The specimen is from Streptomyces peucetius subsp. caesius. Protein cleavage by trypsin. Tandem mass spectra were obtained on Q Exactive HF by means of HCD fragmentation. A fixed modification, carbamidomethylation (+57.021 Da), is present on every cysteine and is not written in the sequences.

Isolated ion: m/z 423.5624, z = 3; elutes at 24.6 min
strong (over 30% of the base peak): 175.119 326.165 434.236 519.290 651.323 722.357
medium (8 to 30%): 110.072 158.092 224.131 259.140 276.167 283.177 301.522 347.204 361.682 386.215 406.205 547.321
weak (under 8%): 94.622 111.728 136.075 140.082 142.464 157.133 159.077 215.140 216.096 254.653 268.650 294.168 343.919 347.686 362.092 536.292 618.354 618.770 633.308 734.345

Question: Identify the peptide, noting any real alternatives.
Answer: HRLEDAISATR
Confidence: 0.99
Other candidates: none close

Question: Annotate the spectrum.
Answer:
y1: 175.119
y2: 276.167
y3: 347.204
y4: 434.236
y5: 547.321
y6: 618.354
b2: 294.168
b4: 536.292
b4^2: 268.650
b5: 651.323
b5^2: 326.165
b6: 722.357
b6^2: 361.682
y1-17: 158.092
y2-17: 259.140
b5-18: 633.308
internal SA: 159.077
H immonium: 110.072

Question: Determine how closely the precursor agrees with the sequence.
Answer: The theoretical m/z is 423.5617, which gives an error of +1.6 ppm.

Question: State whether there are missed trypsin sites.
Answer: 1 skipped, after R2.

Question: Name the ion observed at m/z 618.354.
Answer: Ion: y6. m/z: 618.354. Corresponds to the last 6 residues (AISATR), charge 1+.

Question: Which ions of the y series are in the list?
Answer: y1, y2, y3, y4, y5 and y6.